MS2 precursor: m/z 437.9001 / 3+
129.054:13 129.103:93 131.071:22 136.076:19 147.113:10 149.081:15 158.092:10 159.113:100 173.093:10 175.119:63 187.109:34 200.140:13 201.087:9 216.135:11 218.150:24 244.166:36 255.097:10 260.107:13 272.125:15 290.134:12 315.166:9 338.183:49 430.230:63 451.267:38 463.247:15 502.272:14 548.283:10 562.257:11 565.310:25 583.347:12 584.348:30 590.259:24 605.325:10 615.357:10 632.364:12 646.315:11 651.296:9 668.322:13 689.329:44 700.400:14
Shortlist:
* SKKVSNCNLYR - almost certain
Mods: none
Formula: C55H94N18O17S
Theoretical neutral mass: 1310.6765 Da
Error: +1.5 ppm
Backbone bonds with an ion: 6 of 10
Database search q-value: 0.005
Protein: Endoribonuclease Dicer (Dicer1, Q8R418)
Taxon: Mus musculus
Precursor neutral mass: 1310.678 Da
Order not shown by the fragments: S1-K2, K3-N6
Assigned peaks: {"175.119": "y1+", "338.183": "y2+", "451.267": "y3+", "565.310": "y4+", "136.076": "Y immonium", "668.322": "y5+", "216.135": "b2+", "158.092": "y1-NH3+", "548.283": "y4-NH3+", "651.296": "y5-NH3+"}

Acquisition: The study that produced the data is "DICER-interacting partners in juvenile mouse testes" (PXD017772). Sample source (organism): Mus musculus. The sample: material: testis lysate; time: 17-18 days postpartum; treatment: anti-DICER immunoprecipitation; extract: immunoprecipitate, on-bead trypsin digest. Digest: trypsin. How were the spectra acquired? On Q Exactive HF-X, using HCD.